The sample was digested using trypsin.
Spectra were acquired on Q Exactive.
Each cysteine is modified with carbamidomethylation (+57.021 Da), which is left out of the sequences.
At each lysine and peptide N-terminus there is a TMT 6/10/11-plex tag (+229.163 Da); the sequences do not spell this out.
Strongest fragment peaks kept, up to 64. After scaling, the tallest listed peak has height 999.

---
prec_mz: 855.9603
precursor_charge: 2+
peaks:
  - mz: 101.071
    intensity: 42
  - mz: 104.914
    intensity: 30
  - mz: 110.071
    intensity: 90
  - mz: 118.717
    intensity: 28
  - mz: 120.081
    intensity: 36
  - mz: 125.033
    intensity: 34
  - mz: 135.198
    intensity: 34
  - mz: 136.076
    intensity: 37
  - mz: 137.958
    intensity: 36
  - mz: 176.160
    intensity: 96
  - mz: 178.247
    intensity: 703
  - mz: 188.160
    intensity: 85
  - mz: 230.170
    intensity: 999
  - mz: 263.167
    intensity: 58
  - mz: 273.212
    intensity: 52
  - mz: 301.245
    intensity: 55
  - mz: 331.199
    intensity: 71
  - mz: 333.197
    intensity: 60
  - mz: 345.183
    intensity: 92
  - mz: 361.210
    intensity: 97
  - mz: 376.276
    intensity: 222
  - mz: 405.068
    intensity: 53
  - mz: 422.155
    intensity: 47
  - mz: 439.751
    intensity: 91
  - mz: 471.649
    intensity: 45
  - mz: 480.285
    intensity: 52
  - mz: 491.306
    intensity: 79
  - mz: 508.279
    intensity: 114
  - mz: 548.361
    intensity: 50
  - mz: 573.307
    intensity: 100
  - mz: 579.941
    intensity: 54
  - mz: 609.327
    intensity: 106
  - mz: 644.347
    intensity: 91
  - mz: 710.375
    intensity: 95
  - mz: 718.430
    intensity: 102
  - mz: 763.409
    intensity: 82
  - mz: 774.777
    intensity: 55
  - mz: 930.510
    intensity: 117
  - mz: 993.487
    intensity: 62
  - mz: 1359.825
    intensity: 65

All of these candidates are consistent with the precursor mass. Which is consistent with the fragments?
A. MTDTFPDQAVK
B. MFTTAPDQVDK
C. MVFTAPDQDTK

MFTTAPDQVDK, choice B. b and y ions matched to peaks: 2 for A, 9 for B and 2 for C.

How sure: 99%
What each peak is:
immonium Q: 101.071
immonium F: 120.081
whole tag: 230.170
b1: 361.210
y1: 376.276
a2: 480.285
y2: 491.306
b2: 508.279
b3: 609.327
b4: 710.375
y4: 718.430
b5-18: 763.409
y6: 930.510
b7: 993.487